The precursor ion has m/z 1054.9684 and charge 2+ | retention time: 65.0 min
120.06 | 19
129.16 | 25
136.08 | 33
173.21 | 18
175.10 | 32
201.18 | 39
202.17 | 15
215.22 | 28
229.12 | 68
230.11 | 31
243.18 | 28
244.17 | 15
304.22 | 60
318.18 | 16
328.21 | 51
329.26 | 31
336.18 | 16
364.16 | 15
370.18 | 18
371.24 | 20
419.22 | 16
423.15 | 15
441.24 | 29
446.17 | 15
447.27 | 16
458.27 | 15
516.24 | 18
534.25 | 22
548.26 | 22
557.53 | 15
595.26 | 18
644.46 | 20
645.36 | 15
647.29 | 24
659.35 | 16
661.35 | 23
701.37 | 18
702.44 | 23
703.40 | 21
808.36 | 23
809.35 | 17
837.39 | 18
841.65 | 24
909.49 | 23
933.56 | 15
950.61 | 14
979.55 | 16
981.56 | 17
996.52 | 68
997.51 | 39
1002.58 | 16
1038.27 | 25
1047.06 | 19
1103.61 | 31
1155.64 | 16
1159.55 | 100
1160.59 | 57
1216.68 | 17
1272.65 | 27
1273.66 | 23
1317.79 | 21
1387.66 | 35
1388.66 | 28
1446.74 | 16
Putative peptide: IEDGSGYDIYSTFIEDER (99%)
Calculated monoisotopic mass: 2107.9222 Da | Precursor mass error: +0.0 ppm | Share of listed intensity explained: 44% | Cleavages seen: 12 of 17 | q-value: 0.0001 | Precursor neutral mass: 2107.922 Da
Peak identities: 120.06 (immonium F), 136.08 (immonium Y), 175.10 (y1), 215.22 (a2), 243.18 (b2), 304.22 (y2), 419.22 (y3), 548.26 (y4), 661.35 (y5), 808.36 (y6), 837.39 (b8), 909.49 (y7), 979.55 (y8-17), 996.52 (y8), 997.51 (y8+i), 1159.55 (y9), 1160.59 (y9+i), 1272.65 (y10), 1273.66 (y10+i), 1387.66 (y11), 1388.66 (y11+i)

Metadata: Sample origin: Exaiptasia diaphana. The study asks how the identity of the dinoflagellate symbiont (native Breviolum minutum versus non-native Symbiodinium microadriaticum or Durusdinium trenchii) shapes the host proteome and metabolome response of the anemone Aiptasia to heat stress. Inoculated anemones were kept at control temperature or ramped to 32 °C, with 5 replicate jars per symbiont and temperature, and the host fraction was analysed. The sample: material: host tissue fraction (symbionts removed). Digestion enzyme: trypsin. Acquisition details: instrument Orbitrap Fusion Lumos, fragmentation HCD. Fragment m/z values are accurate only to about 0.5.